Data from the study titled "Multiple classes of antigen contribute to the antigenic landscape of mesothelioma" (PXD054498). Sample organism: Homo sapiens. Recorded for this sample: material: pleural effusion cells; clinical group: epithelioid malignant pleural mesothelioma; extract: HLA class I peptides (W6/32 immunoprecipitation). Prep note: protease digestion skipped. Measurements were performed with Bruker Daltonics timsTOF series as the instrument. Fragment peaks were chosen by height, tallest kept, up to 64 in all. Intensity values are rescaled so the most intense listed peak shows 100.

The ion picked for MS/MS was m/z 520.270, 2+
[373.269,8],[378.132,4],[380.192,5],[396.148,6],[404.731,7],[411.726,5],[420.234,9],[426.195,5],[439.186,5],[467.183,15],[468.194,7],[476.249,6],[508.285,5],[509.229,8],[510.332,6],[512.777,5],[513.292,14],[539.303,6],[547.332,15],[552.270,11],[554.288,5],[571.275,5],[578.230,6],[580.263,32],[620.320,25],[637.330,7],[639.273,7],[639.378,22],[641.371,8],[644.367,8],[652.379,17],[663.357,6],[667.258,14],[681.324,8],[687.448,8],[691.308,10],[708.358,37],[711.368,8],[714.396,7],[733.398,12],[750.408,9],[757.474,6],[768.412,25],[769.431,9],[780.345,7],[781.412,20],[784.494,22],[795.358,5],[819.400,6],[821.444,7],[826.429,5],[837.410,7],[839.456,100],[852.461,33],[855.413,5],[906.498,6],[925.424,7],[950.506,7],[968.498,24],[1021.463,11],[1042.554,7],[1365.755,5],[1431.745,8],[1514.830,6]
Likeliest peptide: AEAEEHLKL (prob. 99%)
Explained intensity: 41%
Bond coverage: 7 of 8
Organism: Homo sapiens
Ion assignments:
373.27	y3
378.13	int(EEH-H2O)
380.19	int(EHL)
396.15	int(EEH)
411.73	y7-NH3^2
420.23	y7^2
467.18	int(AEEH)
468.19	int(AEEH) iso1
476.25	y8-NH3^2
508.29	int(EHLK)
509.23	int(EEHL)
510.33	y4
639.27	a6
639.38	y5
667.26	b6
750.41	y6-H2O
768.41	y6
780.35	b7
821.44	y7-H2O
839.46	y7
950.51	y8-H2O
968.50	y8